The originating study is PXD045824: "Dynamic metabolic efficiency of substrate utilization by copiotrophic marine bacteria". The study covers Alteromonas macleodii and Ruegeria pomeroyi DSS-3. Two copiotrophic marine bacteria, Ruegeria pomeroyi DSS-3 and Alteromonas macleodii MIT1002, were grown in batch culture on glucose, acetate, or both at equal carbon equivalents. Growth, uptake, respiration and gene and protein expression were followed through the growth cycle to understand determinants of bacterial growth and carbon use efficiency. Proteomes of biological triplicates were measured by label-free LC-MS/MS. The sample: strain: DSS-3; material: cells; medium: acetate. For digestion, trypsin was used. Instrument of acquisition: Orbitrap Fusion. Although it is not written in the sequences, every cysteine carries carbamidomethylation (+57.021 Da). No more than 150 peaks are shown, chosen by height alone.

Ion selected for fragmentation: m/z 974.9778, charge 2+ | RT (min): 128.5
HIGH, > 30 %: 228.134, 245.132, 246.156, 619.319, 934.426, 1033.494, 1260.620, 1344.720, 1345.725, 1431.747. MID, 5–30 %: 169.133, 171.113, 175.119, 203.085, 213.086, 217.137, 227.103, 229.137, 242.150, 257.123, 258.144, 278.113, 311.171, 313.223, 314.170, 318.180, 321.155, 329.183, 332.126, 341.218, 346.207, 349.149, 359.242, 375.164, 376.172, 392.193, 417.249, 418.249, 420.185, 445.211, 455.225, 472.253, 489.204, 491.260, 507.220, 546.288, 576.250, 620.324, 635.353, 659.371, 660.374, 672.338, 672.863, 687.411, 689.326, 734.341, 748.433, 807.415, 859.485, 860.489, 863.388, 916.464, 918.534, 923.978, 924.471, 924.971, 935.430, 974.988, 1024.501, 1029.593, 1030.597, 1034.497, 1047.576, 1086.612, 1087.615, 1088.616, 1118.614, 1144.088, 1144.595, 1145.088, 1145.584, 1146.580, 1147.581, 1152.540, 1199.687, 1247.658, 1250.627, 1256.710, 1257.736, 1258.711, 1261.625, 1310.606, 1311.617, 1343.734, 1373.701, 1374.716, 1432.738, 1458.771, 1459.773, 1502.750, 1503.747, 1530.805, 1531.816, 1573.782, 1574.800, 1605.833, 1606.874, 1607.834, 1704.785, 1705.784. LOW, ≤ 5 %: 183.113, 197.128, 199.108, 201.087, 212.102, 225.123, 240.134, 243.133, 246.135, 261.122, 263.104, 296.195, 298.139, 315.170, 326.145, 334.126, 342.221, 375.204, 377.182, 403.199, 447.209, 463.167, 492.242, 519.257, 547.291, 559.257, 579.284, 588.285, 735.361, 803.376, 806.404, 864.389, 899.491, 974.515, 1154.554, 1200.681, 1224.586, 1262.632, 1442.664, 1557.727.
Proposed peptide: LMMAELNIVAEDFPEAR, probability 0.99
Modifications: none; Monoisotopic mass: 1947.9434 Da; Mass error: -1.2 ppm; Backbone bonds with an ion: 14 of 16; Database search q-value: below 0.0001; Precursor neutral mass: 1947.941 Da; Residues whose order the peaks leave open: L1-M2, P14-E15
Peak annotations: y_1+ 175.119, a_2+ 217.137, b_2+ 245.132, b_2+ M+1 246.135, y_2+ 246.156, internal PEA 298.139, internal AEL 314.170, internal MAE 332.126, internal MMA 334.126, internal LNI 341.218, internal LNI M+1 342.221, b_3+ 376.172, internal MAEL 445.211, b_4+ 447.209, y_4-NH3+ 455.225, internal MMAE 463.167, y_4+ 472.253, b_5+ 576.250, y_5+ 619.319, y_5+ M+1 620.324, y_6+ 734.341, b_7+ 803.376, y_7+ 863.388, y_7+ M+1 864.389, b_8+ 916.464, y_8+ 934.426, y_8+ M+1 935.430, y_9+ 1033.494, y_9+ M+1 1034.497, y_10+ 1146.580, y_10+ M+1 1147.581, y_11+ 1260.620, y_11+ M+1 1261.625, y_11+ M+2 1262.632, y_12+ 1373.701, y_12+ M+1 1374.716, y_13+ 1502.750, y_13+ M+1 1503.747, b_14-NH3+ 1557.727, y_14+ 1573.782
Looks chimeric with: AAGGYVSPEAEAVLFEALR (2+), giving b_4+ 257.123, y_3+ 359.242, b_5+ 420.185, b_6+ 519.257, y_5+ 635.353, y_6+ 748.433, y_8+ 918.534, y_9+ 1047.576, y_10+ 1118.614, y_11+ 1247.658, y_12+ 1344.720, y_13+ 1431.747, y_14+ 1530.805